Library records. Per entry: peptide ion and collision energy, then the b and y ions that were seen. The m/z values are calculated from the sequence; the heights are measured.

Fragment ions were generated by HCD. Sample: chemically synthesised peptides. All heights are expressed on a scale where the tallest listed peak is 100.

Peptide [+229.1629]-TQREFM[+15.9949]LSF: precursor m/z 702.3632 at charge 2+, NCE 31
(166.086 40) [y1];(253.118 78) [y2];(331.218 18) [b1];(366.202 10) [y3];(372.714 34) [b4++];(446.248 29) [b5++];(459.276 14) [b2];(519.766 75) [b6++];
(576.308 50) [b7++];(615.378 12) [b3];(619.824 100) [b8++];(744.420 14) [b4];(891.489 18) [b5];(1038.524 14) [b6];(1073.508 7) [y8];(1151.608 9) [b7]

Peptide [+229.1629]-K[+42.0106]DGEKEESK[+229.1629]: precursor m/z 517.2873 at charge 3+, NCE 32
(376.276 52) [y1];(400.276 3) [b1];(415.234 25) [b5++];(425.248 4) [y5++];(463.308 100) [y2];(479.756 31) [b6++];(515.303 12) [b2];(544.277 15) [b7++];
(572.324 4) [b3];(587.793 5) [b8++];(592.350 61) [y3];(701.367 21) [b4];(721.393 46) [y4];(829.462 5) [b5]

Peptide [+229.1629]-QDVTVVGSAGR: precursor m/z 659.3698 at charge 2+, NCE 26
(358.229 50) [b1];(473.256 100) [b2];(572.324 25) [b3];(772.440 25) [b5];(845.484 75) [y9];(871.509 25) [b6];(960.511 50) [y10]

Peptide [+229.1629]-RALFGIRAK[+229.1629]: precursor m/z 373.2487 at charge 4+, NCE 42
(193.639 69) [b1++];(229.158 20) [b2++];(285.700 22) [b3++];(302.211 4) [y3++];(348.561 5) [b7+++];(358.753 8) [y4++];(359.234 20) [b4++];(376.276 100) [y1];
(386.271 19) [b1];(387.263 59) [y5++];(387.745 99) [b5++];(444.287 16) [b6++];(447.313 94) [y2];(457.308 10) [b2];(460.798 41) [y6++];(517.340 12) [y7++];
(552.858 13) [y8++];(557.856 6) [b8++];(570.393 9) [b3];(774.482 32) [b5]

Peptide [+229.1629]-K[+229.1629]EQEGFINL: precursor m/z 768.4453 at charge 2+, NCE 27
(246.145 11) [y2];(359.229 5) [y3];(487.290 14) [b4++];(515.800 8) [b5++];(587.428 3) [b1];(589.335 55) [b6++];(645.877 100) [b7++];(702.898 76) [b8++];
(716.471 4) [b2];(820.420 1) [y7];(844.529 3) [b3];(973.572 3) [b4];(1030.593 3) [b5];(1177.662 6) [b6];(1290.746 6) [b7]

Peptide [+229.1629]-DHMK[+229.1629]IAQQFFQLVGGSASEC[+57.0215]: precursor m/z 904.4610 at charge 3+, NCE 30
(179.048 42) [y1];(308.091 9) [y2];(345.197 8) [b1];(395.123 14) [y3];(466.160 4) [y4];(485.781 4) [b4++];(542.323 5) [b5++];(577.841 5) [b6++];
(641.871 9) [b7++];(667.235 11) [y7];(705.900 18) [b8++];(766.304 4) [y8];(779.434 26) [b9++];(852.968 36) [b10++];(879.388 3) [y9];(916.998 100) [b11++];
(973.540 78) [b12++];(1023.074 45) [b13++];(1051.585 9) [b14++];(1080.095 8) [b15++];(1083.639 3) [b5];(1123.611 6) [b16++];(1159.130 3) [b17++];(1267.167 6) [b19++]

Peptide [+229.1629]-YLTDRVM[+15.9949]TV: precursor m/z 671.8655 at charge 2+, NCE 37
(118.086 2) [y1];(219.134 23) [y2];(366.169 2) [y3];(393.234 47) [b1];(439.750 44) [b5++];(489.285 7) [b6++];(506.318 30) [b2];(562.802 5) [b7++];
(607.365 100) [b3];(613.326 7) [b8++];(621.339 16) [y5];(722.392 60) [b4];(837.413 5) [y7];(878.493 5) [b5];(950.498 14) [y8];(1124.597 35) [b7]

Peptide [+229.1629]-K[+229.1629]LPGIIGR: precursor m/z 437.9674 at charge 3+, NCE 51
(175.119 100) [y1];(232.140 29) [y2];(294.218 55) [b1++];(345.224 21) [y3];(350.760 50) [b2++];(363.237 2) [y7++];(399.286 8) [b3++];(427.797 30) [b4++];
(458.309 11) [y4];(515.330 19) [y5];(587.428 23) [b1];(612.383 38) [y6];(725.467 9) [y7];(854.586 2) [b4]

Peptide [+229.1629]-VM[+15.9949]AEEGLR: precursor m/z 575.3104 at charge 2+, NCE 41
(175.119 100) [y1];(288.203 3) [y2];(329.239 43) [b1];(345.224 52) [y3];(474.267 34) [y4];(476.274 9) [b2];(547.311 8) [b3];(603.310 7) [y5];
(674.347 21) [y6];(676.354 8) [b4];(805.396 5) [b5];(821.382 1) [y7];(862.418 11) [b6];(975.502 2) [b7]

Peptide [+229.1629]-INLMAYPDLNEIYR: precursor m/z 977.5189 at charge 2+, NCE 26
(175.119 23) [y1];(343.254 55) [b1];(451.266 15) [y3];(457.297 22) [b2];(570.381 34) [b3];(694.352 7) [y5];(701.422 39) [b4];(772.459 50) [b5];
(807.436 100) [y6];(935.522 74) [b6];(1019.516 77) [y8];(1147.602 73) [b8];(1182.579 36) [y9];(1253.616 34) [y10];(1384.657 35) [y11];(1497.741 17) [y12];
(1611.784 38) [y13];(1779.919 8) [b13]

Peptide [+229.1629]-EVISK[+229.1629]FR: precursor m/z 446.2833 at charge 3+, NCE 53
(175.119 47) [y1];(322.187 8) [y2];(359.213 100) [b1];(383.742 1) [y4++];(458.281 42) [b2];(571.365 9) [b3];(658.397 4) [b4];(766.477 1) [y4]